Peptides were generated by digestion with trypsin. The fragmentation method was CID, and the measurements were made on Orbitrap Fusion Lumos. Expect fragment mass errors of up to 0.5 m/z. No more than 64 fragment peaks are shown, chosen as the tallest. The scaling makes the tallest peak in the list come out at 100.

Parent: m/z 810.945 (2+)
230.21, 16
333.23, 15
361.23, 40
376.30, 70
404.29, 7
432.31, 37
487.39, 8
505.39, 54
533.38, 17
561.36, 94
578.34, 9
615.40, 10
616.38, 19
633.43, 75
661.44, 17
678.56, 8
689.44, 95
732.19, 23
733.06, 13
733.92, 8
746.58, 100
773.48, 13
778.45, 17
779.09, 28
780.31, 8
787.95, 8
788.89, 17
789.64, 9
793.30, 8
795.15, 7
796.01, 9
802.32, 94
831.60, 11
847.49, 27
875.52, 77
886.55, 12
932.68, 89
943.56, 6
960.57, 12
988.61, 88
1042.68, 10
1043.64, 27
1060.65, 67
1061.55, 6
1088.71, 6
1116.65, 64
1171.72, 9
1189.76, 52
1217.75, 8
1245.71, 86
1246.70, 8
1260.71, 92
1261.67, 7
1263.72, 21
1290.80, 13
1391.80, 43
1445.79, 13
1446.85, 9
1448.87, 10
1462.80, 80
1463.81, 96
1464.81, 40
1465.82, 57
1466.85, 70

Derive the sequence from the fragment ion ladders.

The precursor appears at m/z 810.945 with charge 2+; its neutral mass is 1619.875 Da.

y-ion ladder, read starting at the C-terminus, from H2O plus a proton (19.018):
y1 376.30: +357.28 = K(+229.16)
y2 505.39: +129.09 = E
y3 633.43: +128.04 = Q
y4 746.58: +113.15 = L/I
y5 932.68: +186.10 = W
y6 1060.65: +127.97 = Q
y7 1189.76: +129.11 = E
y8 1260.71: +70.95 = A
What remains between the final y ion and the whole peptide (MH+)? 360.17 = M with the terminal +229.16

b series, N-terminal end first, starting from the mass of a proton (1.007):
b1 361.23: +360.22 = M with the terminal +229.16
b2 432.31: +71.08 = A
b3 561.36: +129.05 = E
b4 689.44: +128.08 = Q
b5 875.52: +186.08 = W
b6 988.61: +113.09 = L/I
b7 1116.65: +128.04 = Q
b8 1245.71: +129.06 = E
Subtract the last b ion from the whole peptide (MH+, less water): 357.16 = K(+229.16)

The peptide in the match is [TMT6plex]-MAEQWLQEK[TMT6plex], at 1619.875 Da by calculation. The ladders do not distinguish L from I.

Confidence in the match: 99%
Fragment ions: 376.30 -> y1 | 505.39 -> y2 | 633.43 -> y3 | 746.58 -> y4 | 932.68 -> y5 | 1060.65 -> y6 | 1189.76 -> y7 | 1260.71 -> y8 | 361.23 -> b1 | 432.31 -> b2 | 561.36 -> b3 | 689.44 -> b4 | 875.52 -> b5 | 988.61 -> b6 | 1116.65 -> b7 | 1245.71 -> b8 | 487.39 -> y2-H2O | 615.40 -> y3-H2O | 616.38 -> y3-NH3 | 1042.68 -> y6-H2O | 1043.64 -> y6-NH3 | 1171.72 -> y7-H2O | 333.23 -> a1 | 404.29 -> a2 | 533.38 -> a3 | 661.44 -> a4 | 847.49 -> a5 | 960.57 -> a6 | 1088.71 -> a7 | 1217.75 -> a8 | 802.32 -> precursor-H2O²⁺ | 1061.55 -> y6+i | 1246.70 -> b8+i | 1261.67 -> y8+i